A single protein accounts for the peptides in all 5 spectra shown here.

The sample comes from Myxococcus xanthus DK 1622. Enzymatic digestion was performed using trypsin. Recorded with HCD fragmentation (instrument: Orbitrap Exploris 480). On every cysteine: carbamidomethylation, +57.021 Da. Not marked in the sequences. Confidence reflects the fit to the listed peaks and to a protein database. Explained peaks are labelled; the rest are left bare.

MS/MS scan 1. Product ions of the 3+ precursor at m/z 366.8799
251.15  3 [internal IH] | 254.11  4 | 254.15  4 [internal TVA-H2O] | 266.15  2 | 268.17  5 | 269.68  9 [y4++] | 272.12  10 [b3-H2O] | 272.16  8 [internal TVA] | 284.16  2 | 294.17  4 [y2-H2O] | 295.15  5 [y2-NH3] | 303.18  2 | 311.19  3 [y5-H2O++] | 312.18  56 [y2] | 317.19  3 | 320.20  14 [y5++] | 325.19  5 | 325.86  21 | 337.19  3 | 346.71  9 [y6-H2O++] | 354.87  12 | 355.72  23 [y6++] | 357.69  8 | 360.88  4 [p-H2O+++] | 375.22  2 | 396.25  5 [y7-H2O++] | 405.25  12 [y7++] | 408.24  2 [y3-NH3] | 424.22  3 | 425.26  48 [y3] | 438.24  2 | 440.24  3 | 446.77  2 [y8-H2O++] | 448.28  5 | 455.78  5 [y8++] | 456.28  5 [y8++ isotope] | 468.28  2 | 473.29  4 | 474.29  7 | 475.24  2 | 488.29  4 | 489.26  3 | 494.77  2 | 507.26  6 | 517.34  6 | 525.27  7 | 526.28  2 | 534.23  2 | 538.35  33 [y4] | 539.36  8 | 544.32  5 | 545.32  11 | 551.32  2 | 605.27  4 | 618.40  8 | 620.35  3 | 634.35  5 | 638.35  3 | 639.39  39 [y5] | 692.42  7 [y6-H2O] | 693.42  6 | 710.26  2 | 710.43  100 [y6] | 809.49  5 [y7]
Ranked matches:
#1 STTVATLIHR (confident)

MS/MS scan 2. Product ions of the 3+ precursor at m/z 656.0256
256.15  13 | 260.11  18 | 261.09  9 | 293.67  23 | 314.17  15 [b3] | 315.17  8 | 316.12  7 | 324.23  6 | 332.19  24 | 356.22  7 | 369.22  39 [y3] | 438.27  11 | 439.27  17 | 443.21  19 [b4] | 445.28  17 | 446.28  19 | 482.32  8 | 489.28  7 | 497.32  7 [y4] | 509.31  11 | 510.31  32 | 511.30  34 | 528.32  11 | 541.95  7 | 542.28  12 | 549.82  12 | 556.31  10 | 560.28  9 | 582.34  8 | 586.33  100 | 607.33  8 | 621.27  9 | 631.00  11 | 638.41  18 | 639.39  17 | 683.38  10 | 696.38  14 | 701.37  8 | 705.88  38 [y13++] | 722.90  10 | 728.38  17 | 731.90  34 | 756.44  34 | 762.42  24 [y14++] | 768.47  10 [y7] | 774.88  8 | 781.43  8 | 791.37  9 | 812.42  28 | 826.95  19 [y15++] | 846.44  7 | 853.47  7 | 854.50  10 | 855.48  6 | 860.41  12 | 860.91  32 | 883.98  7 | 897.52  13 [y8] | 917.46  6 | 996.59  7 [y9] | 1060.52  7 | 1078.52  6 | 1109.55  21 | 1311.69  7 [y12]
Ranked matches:
#1 AEIEIVGEEVEGTLKPPR (probable)

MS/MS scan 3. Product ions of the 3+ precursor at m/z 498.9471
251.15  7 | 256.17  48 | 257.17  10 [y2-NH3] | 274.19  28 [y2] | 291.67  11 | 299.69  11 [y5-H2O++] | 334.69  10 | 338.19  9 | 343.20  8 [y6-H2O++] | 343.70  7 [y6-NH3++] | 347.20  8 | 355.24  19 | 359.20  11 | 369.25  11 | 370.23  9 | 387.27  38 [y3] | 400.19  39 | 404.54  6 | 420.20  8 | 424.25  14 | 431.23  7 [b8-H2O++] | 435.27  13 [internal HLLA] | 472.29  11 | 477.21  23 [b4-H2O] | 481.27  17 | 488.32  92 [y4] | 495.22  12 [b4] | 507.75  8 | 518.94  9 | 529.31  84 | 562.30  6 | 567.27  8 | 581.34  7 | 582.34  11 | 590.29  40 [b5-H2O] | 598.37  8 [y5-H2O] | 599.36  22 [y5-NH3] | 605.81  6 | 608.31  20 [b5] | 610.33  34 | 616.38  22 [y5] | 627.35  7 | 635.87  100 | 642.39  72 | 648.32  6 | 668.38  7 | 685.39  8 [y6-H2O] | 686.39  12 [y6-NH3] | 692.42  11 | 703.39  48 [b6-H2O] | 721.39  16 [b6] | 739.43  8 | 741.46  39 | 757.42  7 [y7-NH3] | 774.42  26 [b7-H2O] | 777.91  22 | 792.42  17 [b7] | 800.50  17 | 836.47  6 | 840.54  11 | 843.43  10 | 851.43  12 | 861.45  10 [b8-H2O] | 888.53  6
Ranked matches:
#1 EDLHLLASQTLVR (confident)
Probably mixed in: GVVVLGISPR (2+, m/z 498.81): b3 256.17, b4 355.24, y3 359.20, y4 472.29, y5 529.31, y6 642.39, y7 741.46, y8 840.54

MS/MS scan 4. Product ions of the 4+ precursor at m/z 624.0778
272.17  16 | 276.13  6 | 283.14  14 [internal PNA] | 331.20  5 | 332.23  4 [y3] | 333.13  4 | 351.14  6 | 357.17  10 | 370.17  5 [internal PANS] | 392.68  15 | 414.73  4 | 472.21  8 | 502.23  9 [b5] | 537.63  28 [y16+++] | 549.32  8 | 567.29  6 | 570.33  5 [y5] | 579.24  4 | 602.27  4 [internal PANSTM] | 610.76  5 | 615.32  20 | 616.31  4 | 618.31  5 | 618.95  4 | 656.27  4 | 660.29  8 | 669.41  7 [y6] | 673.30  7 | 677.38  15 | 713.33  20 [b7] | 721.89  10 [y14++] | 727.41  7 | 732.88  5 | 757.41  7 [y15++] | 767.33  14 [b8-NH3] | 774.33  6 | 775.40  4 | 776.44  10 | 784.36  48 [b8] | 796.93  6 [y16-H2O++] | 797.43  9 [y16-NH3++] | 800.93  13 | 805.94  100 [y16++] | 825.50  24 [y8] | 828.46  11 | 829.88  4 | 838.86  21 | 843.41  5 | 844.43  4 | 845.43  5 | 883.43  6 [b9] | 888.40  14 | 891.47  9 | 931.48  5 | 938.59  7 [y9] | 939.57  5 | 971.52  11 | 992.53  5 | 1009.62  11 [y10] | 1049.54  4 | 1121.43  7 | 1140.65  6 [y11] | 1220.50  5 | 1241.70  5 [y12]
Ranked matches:
#1 GPFAEPNAVPANSTMAIGVVTHGKK (confident)

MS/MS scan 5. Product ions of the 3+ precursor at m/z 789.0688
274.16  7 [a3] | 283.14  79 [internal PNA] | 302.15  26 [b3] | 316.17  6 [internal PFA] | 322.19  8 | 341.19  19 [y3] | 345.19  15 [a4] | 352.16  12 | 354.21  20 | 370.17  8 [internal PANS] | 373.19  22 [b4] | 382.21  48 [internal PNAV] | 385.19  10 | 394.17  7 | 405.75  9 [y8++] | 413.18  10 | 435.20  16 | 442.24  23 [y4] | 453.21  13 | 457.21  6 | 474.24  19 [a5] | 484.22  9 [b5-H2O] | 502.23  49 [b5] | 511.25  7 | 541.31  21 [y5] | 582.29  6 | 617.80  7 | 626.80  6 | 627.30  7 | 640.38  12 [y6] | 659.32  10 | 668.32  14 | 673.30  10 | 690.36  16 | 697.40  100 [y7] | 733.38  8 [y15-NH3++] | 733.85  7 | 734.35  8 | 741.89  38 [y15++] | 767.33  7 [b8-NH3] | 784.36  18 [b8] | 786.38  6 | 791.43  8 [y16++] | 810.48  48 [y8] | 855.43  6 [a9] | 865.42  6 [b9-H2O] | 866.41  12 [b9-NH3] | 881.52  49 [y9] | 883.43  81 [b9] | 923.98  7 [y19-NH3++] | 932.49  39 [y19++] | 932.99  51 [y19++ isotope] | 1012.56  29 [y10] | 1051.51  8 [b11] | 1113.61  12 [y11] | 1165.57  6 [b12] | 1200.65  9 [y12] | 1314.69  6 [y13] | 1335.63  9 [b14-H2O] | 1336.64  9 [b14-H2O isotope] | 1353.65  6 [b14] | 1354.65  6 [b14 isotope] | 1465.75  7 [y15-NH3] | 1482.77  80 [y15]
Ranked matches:
#1 GPFAEPNAVPANSTMAIGVVTHGK (confident)

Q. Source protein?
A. Helicase HerA central domain-containing protein (MXAN_4539, Q1D3R6).

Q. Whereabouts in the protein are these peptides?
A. EDLHLLASQTLVR (172-184), GPFAEPNAVPANSTMAIGVVTHGK (201-224), GPFAEPNAVPANSTMAIGVVTHGKK (201-225), AEIEIVGEEVEGTLKPPR (236-253), STTVATLIHR (318-327).

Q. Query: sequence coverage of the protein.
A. 9% coverage, from 66 of 753 residues.